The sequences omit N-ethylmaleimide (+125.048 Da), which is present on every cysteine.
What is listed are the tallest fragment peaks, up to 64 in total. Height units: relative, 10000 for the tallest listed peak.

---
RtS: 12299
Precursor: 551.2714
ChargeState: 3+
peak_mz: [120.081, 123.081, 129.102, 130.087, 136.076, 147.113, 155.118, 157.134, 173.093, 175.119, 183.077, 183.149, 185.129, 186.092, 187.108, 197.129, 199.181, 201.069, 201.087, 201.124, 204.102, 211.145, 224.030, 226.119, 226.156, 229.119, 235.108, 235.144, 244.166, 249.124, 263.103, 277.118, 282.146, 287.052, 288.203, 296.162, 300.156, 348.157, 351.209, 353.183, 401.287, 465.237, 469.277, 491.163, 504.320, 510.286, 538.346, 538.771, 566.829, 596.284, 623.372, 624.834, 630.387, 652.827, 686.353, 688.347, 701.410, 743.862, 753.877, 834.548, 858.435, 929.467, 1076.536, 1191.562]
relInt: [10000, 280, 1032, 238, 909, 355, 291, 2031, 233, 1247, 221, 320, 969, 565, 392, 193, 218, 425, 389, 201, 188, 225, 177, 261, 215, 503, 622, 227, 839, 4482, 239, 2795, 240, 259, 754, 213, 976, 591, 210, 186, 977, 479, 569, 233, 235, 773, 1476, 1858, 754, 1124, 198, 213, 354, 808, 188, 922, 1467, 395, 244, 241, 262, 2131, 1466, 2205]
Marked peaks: y1 at 175.119, y2 at 288.203, y3 at 401.287, y4 at 538.346, y5 at 701.410, y5++ at 351.209, y6 at 929.467, y6++ at 465.237, y7 at 1076.536, y7++ at 538.771, y8 at 1191.562, y8++ at 596.284, y9++ at 652.827, y10++ at 688.347, b2 at 277.118, b3 at 348.157, y11-H2O++ at 743.862, a2 at 249.124, int AL-CO at 157.134, int EA-CO at 173.093, int EA-H2O at 183.077, int AL at 185.129, int EA at 201.087, int LD-CO at 201.124, int LD at 229.119, int DF-CO at 235.108, int DF at 263.103, int ALD at 300.156, int DFC at 491.163, imm. F at 120.081, imm. Y at 136.076
Best candidate: FEALDFCYHILR
Probability: 0.99
PTMs: only the fixed ones
Molecular formula: C78H110N18O20S
Calculated mass: 1650.7864 Da
Error: +3.6 ppm
Backbone bonds with an ion: 10 of 11
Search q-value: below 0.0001
Observed mass: 1650.792 Da
Order not shown by the fragments: F1-E2

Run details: Sample species: Drosophila melanogaster. Recorded for this sample: strain: S2R+; material: cells; genotype: control knockdown (lacZ dsRNA). Cleavage enzyme: trypsin. How were the spectra acquired? On Q Exactive Plus, using HCD.